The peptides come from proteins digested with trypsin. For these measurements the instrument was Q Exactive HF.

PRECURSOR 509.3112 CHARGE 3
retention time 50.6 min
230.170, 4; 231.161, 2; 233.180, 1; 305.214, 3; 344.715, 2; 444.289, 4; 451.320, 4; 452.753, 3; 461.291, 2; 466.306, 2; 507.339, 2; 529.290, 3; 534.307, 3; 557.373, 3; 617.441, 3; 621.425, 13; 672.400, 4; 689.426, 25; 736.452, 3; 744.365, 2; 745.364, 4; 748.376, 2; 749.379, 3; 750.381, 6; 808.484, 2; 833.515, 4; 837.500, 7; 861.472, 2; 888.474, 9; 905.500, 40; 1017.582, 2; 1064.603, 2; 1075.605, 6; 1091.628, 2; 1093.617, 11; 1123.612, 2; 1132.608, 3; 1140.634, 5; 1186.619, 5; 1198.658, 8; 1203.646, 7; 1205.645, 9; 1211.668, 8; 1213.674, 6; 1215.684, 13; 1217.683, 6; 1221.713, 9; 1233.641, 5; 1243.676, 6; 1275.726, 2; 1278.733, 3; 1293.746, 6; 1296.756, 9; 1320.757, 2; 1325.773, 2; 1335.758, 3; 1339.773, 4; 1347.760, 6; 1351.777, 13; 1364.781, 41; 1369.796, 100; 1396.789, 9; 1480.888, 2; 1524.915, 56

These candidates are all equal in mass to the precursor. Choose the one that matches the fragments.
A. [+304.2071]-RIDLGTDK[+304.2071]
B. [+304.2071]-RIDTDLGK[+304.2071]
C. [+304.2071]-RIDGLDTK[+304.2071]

Option B: [+304.2071]-RIDTDLGK[+304.2071]. A count of matched b and y ions gives 5 for A, 8 for B and 5 for C.

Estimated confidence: 0.99
Peak annotations: 905.500 [b5], 689.426 [b3], 621.425 [y3], 888.474 [b5-NH3], 837.500 [y5], 1075.605 [b7], 672.400 [b3-NH3], 451.320 [y1], 736.452 [y4], 557.373 [b2-NH3], 305.214 [intact tag], 231.161 [b1 2+]